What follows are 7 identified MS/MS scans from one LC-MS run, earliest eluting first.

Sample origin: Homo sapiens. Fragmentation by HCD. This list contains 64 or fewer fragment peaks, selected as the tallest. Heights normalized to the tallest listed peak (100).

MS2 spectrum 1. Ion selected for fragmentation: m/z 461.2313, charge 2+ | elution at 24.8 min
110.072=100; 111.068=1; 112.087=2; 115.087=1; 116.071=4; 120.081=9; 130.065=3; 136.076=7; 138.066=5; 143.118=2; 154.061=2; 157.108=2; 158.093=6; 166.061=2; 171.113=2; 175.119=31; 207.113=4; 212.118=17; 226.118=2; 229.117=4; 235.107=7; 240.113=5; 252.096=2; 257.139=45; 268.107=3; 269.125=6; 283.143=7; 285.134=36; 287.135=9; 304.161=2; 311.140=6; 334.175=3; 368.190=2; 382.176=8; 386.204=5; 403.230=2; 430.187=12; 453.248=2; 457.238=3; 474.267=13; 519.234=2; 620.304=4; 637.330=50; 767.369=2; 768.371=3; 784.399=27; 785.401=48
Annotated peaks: 110.072 is imm. H, 112.087 is imm. R-NH3, 120.081 is imm. F, 136.076 is imm. Y, 143.118 is int AV-CO, 157.108 is y1-H2O, 158.093 is y1-NH3, 171.113 is int AV, 175.119 is y1, 207.113 is int YA-CO, 229.117 is int VE, 235.107 is int YA, 257.139 is a2, 283.143 is int FY-CO, 285.134 is b2, 287.135 is y2-NH3, 304.161 is y2, 311.140 is int FY, 334.175 is int YAV, 382.176 is int FYA, 386.204 is y3-NH3, 403.230 is y3, 430.187 is b3-H2O, 457.238 is y4-NH3, 474.267 is y4, 519.234 is b4, 620.304 is y5-NH3, 637.330 is y5, 767.369 is y6-NH3, 784.399 is y6
Proposed sequence: HFYAVER - almost certain
Bond coverage: 6 of 6

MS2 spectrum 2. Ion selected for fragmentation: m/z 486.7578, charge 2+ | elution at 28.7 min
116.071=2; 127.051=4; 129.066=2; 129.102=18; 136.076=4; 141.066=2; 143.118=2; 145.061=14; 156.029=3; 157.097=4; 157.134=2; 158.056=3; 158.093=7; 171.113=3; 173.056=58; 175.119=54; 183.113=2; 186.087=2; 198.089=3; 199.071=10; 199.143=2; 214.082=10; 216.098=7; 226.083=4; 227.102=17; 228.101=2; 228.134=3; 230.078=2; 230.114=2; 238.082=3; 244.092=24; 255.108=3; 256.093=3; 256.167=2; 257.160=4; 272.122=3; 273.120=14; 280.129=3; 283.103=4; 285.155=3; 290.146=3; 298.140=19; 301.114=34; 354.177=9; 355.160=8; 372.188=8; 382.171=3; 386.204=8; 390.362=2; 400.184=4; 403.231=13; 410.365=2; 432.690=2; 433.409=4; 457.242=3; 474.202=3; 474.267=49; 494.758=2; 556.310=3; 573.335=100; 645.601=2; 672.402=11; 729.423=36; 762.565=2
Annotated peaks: 129.066 is int GA, 129.102 is int GV-CO, 143.118 is int VA-CO, 145.061 is a2, 157.097 is int GV, 158.093 is y1-NH3, 171.113 is int VA, 173.056 is b2, 175.119 is y1, 186.087 is int GAG, 199.143 is int VV, 216.098 is a3, 226.083 is b3-H2O, 228.134 is int AGV, 244.092 is b3, 256.167 is int GVV, 273.120 is y2-NH3, 283.103 is b4-H2O, 285.155 is int GAGV, 290.146 is y2, 301.114 is b4, 372.188 is a5, 382.171 is b5-H2O, 386.204 is y3-NH3, 400.184 is b5, 403.231 is y3, 457.242 is y4-NH3, 474.267 is y4, 556.310 is y5-NH3, 573.335 is y5, 672.402 is y6, 729.423 is y7
Proposed sequence: DGAGVVALDR - almost certain
Bond coverage: 8 of 9

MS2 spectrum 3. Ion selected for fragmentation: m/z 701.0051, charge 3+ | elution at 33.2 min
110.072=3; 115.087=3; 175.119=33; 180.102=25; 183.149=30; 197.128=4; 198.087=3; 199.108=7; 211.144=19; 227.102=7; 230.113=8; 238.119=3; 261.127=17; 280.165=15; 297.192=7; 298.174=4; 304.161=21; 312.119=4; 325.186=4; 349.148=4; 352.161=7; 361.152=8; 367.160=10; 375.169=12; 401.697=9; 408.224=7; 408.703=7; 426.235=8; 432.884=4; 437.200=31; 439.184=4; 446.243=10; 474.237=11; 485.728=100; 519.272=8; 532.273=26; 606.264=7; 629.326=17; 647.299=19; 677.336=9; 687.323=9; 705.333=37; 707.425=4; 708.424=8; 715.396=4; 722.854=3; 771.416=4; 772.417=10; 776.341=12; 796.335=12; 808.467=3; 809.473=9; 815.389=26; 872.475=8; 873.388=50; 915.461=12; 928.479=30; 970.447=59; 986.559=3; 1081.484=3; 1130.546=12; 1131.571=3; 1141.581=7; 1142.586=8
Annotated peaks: 110.072 is imm. H, 175.119 is y1, 183.149 is int PL-CO, 197.128 is int VP, 199.108 is int PE-CO, 211.144 is int PL, 227.102 is int PE, 280.165 is int PLS-H2O, 298.174 is int PLS, 325.186 is int PQV, 401.697 is b8^2, 426.235 is int PLSQ, 437.200 is y7^2, 439.184 is int PPED, 485.728 is y8^2, 532.273 is y4, 606.264 is b6, 647.299 is y5, 677.336 is a7, 687.323 is b7-H2O, 705.333 is b7, 776.341 is y6, 873.388 is y7, 915.461 is b9, 970.447 is y8, 1081.484 is y9-NH3, 1130.546 is b11
Proposed sequence: GEHGPQVPLSQPPEDELDR isolated at M+1 - highly likely
Bond coverage: 10 of 18

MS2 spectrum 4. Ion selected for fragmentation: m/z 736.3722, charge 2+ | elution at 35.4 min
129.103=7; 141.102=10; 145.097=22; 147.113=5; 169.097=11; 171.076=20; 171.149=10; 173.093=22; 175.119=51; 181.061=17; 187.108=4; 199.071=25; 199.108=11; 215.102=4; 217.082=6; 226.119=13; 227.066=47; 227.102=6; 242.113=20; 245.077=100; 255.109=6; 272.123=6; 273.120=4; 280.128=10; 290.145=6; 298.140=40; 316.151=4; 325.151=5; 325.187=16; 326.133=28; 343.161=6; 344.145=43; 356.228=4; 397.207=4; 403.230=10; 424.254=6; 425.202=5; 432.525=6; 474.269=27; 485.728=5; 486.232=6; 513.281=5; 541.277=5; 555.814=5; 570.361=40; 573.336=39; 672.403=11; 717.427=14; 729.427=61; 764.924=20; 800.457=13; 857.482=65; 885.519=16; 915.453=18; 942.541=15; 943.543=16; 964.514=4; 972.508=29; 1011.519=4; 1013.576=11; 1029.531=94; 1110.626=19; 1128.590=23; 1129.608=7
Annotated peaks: 175.119 is y1, 187.108 is int DV-CO, 215.102 is int DV, 217.082 is a2, 227.066 is b2-H2O, 245.077 is b2, 272.123 is int VGD, 273.120 is y2-NH3, 290.145 is y2, 316.151 is a3, 326.133 is b3-H2O, 344.145 is b3, 403.230 is y3, 425.202 is b4-H2O, 474.269 is y4, 573.336 is y5, 672.403 is y6, 729.427 is y7, 800.457 is y8, 857.482 is y9, 972.508 is y10, 1011.519 is y11-H2O, 1029.531 is y11, 1128.590 is y12
Proposed sequence: EDVVGDGAGVVALDR - almost certain
Bond coverage: 13 of 14

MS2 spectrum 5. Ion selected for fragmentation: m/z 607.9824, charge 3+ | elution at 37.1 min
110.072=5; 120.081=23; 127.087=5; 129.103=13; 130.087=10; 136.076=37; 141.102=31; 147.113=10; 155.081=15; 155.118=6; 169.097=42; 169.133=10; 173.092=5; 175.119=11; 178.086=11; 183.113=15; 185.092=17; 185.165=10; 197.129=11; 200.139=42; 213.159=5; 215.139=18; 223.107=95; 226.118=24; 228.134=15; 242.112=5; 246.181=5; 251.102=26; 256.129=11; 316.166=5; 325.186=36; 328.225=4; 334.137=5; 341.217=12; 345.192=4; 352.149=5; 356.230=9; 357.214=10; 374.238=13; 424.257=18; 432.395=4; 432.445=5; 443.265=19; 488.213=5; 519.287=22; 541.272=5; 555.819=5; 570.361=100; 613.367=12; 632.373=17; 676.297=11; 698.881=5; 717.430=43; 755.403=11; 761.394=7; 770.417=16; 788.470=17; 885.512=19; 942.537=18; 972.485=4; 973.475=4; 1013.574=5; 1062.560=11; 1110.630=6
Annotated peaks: 120.081 is imm. F, 127.087 is int GP-CO, 129.103 is y1-H2O, 130.087 is y1-NH3, 136.076 is imm. Y, 141.102 is int PA-CO, 147.113 is y1, 155.081 is int GP, 169.097 is int PA, 169.133 is int PV-CO, 173.092 is int TA, 197.129 is int PV, 200.139 is int VQ-CO, 223.107 is a2, 226.118 is int PAG, 228.134 is int VQ, 246.181 is y2, 251.102 is b2, 316.166 is int PAF, 325.186 is int PVQ, 334.137 is b3-H2O, 352.149 is b3, 356.230 is y3-H2O, 357.214 is y3-NH3, 374.238 is y3, 424.257 is int PVQV, 443.265 is y8^2, 555.819 is y11^2, 570.361 is y5, 717.430 is y6, 788.470 is y7, 885.512 is y8, 942.537 is y9, 1013.574 is y10, 1110.630 is y11
Proposed sequence: SYTTASTPAGPAFPVQVK - almost certain
Bond coverage: 12 of 17

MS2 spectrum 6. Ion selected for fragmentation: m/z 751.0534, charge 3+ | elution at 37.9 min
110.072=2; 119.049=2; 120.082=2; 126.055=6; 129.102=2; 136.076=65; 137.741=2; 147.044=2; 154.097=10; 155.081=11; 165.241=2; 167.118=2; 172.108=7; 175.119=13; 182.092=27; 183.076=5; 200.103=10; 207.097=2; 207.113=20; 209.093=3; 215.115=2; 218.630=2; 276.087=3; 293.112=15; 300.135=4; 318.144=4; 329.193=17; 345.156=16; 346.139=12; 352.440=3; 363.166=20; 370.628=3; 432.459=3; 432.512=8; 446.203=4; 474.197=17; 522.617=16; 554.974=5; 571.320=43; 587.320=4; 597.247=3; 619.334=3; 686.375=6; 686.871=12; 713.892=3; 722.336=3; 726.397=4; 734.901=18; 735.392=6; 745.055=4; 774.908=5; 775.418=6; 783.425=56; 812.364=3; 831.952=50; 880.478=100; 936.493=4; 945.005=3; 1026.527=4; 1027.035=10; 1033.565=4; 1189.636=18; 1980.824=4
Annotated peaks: 136.076 is imm. Y, 172.108 is a2, 182.092 is b2-H2O, 183.076 is b2-NH3, 200.103 is b2, 293.112 is int YE, 345.156 is b3-H2O, 346.139 is b3-NH3, 363.166 is b3, 474.197 is b4-H2O, 686.375 is y13^2, 734.901 is y14^2, 745.055 is parent-H2O^3, 774.908 is y15-NH3^2, 831.952 is y16^2, 880.478 is y17^2, 936.493 is y18-NH3^2, 945.005 is y18^2, 1026.527 is y19^2
Proposed sequence: QAYEPPPPPAYRTGSLKPNPA - highly likely
Bond coverage: 6 of 20

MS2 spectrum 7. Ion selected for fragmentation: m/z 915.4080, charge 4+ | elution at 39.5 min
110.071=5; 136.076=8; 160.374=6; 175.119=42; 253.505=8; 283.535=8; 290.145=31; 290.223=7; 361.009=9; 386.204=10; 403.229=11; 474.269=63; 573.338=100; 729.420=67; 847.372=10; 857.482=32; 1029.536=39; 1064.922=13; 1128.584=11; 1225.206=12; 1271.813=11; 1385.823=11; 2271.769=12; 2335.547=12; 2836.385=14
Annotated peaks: 110.071 is imm. H, 136.076 is imm. Y, 175.119 is y1, 290.145 is y2, 386.204 is y3-NH3, 403.229 is y3, 474.269 is y4, 573.338 is y5, 729.420 is y7, 857.482 is y9, 1029.536 is y11, 1128.584 is y12
Proposed sequence: VHDMNHPPSGEYFGQC[Carbamidomethyl]GGC[Carbamidomethyl]GEDVVGDGAGVVALDR - highly likely
Bond coverage: 9 of 34